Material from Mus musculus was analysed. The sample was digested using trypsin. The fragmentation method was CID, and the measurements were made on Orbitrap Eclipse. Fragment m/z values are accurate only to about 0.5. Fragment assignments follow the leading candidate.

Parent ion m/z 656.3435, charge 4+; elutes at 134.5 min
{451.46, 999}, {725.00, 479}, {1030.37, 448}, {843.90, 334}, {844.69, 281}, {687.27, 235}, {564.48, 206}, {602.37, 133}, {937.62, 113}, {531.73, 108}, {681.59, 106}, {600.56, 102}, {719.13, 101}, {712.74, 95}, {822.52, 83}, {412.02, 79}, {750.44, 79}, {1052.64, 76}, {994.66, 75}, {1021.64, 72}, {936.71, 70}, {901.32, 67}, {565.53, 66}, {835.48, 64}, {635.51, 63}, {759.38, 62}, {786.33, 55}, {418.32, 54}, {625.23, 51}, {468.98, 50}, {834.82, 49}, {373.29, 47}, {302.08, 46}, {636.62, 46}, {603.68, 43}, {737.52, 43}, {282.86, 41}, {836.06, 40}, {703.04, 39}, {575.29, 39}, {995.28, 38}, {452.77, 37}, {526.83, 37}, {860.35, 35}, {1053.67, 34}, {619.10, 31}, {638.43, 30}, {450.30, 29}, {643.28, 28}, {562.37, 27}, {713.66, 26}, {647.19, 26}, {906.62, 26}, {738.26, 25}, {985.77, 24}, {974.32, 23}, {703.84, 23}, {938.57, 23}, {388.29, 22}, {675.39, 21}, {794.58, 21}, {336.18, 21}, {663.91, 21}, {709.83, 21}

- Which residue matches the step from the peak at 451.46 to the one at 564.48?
  Measured gap 113.02 versus residue mass 113.08: a match to leucine or isoleucine (L/I).

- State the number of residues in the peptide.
  17 residues.

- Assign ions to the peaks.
  * 451.46 = y1 +K[+304.2071]
* 564.48 = y2 +L
* 635.51 = y3 +A
* 750.44 = y4 +D
* 936.71 = y5 +W
* 712.74 = y9²⁺
* 418.32 = b1 +[+304.2071]-L
* 602.37 = b3 +LA
* 822.52 = b5 +GY
* 937.62 = b6 +D
* 1052.64 = b7 +D
* 600.56 = b8²⁺ +F
* 1030.37 = b15²⁺
* 843.90 = b12²⁺ or y11²⁺
* 565.53 = y2 isotope
* 938.57 = b6 isotope
* 1053.67 = b7 isotope

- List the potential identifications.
    [+304.2071]-LLAGYDDFNC[+57.0215]NVWDALK[+304.2071], 99%

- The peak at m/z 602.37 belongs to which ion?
  m/z 602.37 is assigned as b3, that is, the first 3 residues (LLA), charge 1+.

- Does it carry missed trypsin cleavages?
  None.

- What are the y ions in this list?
  y1, y2, y3, y4, y5 and y9.

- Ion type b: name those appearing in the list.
  b1, b3, b5, b6, b7, b8 and b15.